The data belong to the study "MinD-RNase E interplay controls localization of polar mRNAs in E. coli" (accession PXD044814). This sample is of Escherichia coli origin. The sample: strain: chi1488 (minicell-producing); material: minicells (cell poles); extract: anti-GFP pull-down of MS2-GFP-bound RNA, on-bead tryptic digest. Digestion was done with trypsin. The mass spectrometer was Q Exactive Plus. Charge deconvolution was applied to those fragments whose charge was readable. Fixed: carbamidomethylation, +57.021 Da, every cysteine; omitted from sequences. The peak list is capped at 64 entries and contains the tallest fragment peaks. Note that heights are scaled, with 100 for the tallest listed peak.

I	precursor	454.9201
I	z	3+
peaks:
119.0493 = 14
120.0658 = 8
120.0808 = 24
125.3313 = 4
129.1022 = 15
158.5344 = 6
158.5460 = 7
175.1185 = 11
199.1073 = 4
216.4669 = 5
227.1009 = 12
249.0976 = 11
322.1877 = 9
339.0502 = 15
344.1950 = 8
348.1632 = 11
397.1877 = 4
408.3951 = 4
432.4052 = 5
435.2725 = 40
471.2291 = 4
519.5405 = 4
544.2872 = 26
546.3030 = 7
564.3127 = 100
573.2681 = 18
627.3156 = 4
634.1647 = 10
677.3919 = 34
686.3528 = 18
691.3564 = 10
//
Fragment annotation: 175.12 -> y1; 322.19 -> y2; 435.27 -> y3; 564.31 -> y4; 677.39 -> y5; 573.27 -> b5; 686.35 -> b6; 546.30 -> y4-H2O; 199.11 -> b2-NH3; 227.10 -> internal-PE; 471.23 -> internal-PEML; 120.08 -> Imm-F
Sequences that fit:
* SKPEMLIELFR (confidence 0.99)
PTMs: none; Elemental formula: C62H103N15O17S; Matched intensity: 62%; Species: Escherichia coli; Precursor neutral mass: 1361.738 Da